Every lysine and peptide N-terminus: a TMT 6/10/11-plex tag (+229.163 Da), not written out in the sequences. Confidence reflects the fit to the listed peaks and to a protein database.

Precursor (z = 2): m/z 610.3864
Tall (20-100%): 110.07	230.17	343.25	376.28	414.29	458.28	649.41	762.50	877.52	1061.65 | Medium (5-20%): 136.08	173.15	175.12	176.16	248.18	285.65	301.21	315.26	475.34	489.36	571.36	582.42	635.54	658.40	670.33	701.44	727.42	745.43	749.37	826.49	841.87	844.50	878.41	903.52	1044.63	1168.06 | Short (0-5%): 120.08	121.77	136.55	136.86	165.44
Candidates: {"IDISSVK": 0.50, "LDLSSVK": 0.50}
Mass alone cannot separate the I and L versions.
Measured neutral mass: 1218.758 Da
Assigned peaks, assuming the first:
376.28,y1
475.34,y2
649.41,y4
762.50,y5
877.52,y6
343.25,b1
458.28,b2
571.36,b3
658.40,b4
745.43,b5
844.50,b6
727.42,b5-H2O
826.49,b6-H2O
315.26,a1
230.17,cleaved tag

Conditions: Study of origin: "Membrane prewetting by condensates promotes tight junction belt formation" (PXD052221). Origin (species): Canis lupus familiaris. Sample conditions: strain: MDCK-II. The protease used was trypsin. What were the spectra measured on? Orbitrap Fusion Lumos.